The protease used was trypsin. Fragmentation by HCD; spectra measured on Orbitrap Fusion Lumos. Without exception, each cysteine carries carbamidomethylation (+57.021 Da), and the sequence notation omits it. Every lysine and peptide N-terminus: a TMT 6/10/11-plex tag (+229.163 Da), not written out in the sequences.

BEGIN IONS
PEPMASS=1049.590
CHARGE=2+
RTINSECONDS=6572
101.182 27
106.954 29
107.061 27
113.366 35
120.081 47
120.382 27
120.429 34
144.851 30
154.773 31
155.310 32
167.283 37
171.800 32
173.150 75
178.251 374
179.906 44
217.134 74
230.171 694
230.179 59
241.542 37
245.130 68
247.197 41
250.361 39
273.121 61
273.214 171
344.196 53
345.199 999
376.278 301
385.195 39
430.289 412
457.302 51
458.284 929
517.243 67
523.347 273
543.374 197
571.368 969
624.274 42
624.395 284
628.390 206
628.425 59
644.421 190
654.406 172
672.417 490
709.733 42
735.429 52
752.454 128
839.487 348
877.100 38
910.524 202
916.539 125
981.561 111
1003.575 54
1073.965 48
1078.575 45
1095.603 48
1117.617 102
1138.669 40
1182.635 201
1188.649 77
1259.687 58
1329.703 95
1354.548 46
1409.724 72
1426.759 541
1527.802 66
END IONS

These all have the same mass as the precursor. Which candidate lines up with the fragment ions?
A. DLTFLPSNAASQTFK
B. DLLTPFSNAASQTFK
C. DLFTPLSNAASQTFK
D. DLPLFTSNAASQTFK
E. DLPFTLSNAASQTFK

B, i.e. DLLTPFSNAASQTFK. Match counts for b and y ions: 16 for A, 21 for B, 16 for C, 16 for D and 16 for E.

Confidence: 99%
Explained peaks:
F immonium: 120.081
internal-PF-CO: 217.134
intact tag: 230.171
internal-PF: 245.130
internal-SNA: 273.121
b_1: 345.199
y_1: 376.278
a_2: 430.289
b_2: 458.284
internal-PFSNA: 517.243
y_2: 523.347
a_3: 543.374
b_3: 571.368
y_3: 624.395
a_4: 644.421
b_4-H2O: 654.406
b_4: 672.417
y_4-NH3: 735.429
y_4: 752.454
y_5: 839.487
y_6: 910.524
b_6: 916.539
y_7: 981.561
b_7: 1003.575
y_8-NH3: 1078.575
y_8: 1095.603
b_8: 1117.617
y_9: 1182.635
b_9: 1188.649
b_10: 1259.687
y_10: 1329.703
y_11-NH3: 1409.724
y_11: 1426.759
y_12: 1527.802